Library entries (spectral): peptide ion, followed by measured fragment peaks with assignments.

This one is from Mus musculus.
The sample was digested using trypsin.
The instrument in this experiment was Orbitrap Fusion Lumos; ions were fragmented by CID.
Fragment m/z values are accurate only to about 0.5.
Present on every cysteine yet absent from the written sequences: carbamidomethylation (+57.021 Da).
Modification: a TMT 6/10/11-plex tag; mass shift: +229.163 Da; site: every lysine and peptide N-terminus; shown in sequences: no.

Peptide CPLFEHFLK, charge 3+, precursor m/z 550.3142
221.1 6
230.2 5
285.1 5
352.8 4
369.1 5
372.8 4
375.4 5
376.3 36 y1
377.2 8 y1 iso1
387.4 28 y4^2
390.3 5
393.1 3
403.2 4
421.3 6
430.2 4
431.8 5
435.5 3
438.1 4
439.1 14 b5^2
442.7 5
443.7 3
448.8 8
451.3 3
456.9 4
458.7 15
460.7 4
467.2 41
467.9 13
473.4 4
484.0 5
485.9 6
486.8 4
488.1 3
489.3 75 y2
490.4 11 y2 iso1
493.3 25
494.2 29
495.2 3
498.1 7
499.6 8
500.9 11
504.0 4
505.2 8
506.1 5
506.8 7
507.4 100 b6^2
508.8 4
512.0 3
513.3 4
514.8 9
516.2 6
517.9 6
520.1 6
521.1 5
522.0 8
522.7 4
523.5 5
524.3 4
525.2 5
526.3 4
527.1 3
528.2 11
528.8 4
529.7 17
532.2 34
533.2 14
534.0 7
534.7 12
535.5 70
536.4 23
538.4 29
539.4 26
540.4 7
541.4 51
543.2 9
544.4 23 p-H2O^3
566.8 13
580.8 45 b7^2
588.7 3
600.3 14 b3
608.4 3
619.9 7
629.8 12
636.4 57 y3
637.6 24
638.7 4
650.2 4
653.3 4
678.2 3
700.3 3
746.0 5
747.3 20 b4
773.4 5 y4
776.2 13
776.9 4
799.8 7
805.6 50
843.6 4
876.3 43 b5
877.4 9 b5 iso1
Probability correct: 99%